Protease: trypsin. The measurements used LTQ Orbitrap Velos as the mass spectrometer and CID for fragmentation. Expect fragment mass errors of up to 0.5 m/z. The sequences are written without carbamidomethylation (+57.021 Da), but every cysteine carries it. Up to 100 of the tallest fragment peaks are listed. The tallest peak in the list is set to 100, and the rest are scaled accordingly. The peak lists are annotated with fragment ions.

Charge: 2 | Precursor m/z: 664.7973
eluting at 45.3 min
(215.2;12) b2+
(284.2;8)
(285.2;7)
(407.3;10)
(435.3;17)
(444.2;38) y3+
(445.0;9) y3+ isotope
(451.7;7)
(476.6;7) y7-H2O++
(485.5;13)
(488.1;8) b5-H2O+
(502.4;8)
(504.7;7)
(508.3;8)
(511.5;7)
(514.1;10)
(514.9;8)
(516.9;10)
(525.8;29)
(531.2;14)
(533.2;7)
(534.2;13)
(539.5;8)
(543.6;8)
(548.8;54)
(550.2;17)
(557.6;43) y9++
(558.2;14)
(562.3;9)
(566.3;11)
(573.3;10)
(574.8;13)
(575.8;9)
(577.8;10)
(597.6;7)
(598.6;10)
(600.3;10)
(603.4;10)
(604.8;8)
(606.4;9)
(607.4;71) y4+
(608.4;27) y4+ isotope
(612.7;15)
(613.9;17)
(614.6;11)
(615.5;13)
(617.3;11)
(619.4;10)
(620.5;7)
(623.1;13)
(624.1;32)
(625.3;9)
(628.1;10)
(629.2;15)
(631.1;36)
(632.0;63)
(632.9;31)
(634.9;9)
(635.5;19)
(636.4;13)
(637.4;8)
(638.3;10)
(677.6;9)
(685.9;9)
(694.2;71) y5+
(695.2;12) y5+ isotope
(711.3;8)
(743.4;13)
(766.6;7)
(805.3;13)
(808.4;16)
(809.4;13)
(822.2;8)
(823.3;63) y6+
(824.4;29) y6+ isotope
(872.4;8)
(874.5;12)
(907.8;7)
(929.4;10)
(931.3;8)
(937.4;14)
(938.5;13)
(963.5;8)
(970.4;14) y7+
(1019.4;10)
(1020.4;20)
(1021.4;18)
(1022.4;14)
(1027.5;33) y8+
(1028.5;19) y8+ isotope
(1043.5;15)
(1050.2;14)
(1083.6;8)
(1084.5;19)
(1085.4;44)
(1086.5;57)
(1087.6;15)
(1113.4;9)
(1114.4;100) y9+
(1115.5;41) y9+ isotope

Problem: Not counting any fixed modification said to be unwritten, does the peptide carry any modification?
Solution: Yes, it is modified: oxidation on M5 and a heavy SILAC label on R11.

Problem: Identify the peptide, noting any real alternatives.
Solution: TLSGM(+15.99)ESYCVR(+10.01) [very high, 99%]